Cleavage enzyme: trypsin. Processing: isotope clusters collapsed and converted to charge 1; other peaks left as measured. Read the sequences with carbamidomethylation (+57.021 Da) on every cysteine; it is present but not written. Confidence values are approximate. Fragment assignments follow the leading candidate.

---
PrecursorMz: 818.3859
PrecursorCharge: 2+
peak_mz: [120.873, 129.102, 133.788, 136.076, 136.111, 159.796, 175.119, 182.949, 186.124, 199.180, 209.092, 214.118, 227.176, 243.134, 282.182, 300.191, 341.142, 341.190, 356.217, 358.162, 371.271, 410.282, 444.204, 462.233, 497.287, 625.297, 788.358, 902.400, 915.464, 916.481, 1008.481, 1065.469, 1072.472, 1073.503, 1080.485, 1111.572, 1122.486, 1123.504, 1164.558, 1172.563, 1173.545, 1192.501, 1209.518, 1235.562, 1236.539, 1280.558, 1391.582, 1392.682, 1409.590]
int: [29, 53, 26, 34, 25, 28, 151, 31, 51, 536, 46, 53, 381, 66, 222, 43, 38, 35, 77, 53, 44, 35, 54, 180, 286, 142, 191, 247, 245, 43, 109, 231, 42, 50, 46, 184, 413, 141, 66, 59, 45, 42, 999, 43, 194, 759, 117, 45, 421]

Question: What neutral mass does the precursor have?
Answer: The expression (m/z − 1.00728) × 2 evaluates to 1634.757 Da.

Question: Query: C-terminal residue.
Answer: R = arginine.

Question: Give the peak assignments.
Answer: 136.08 = imm(Y) | 175.12 = y1 | 199.18 = a2 | 227.18 = b2 | 243.13 = int(LE) | 356.22 = b3 | 462.23 = y4 | 625.30 = y5 | 788.36 = y6 | 902.40 = y7 | 1065.47 = y8 | 1122.49 = y9 | 1192.50 = y10-17 | 1209.52 = y10 | 1280.56 = y11 | 1391.58 = y12-18 | 1409.59 = y12

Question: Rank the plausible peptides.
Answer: LLEASGYNYYGTER [high, 99%]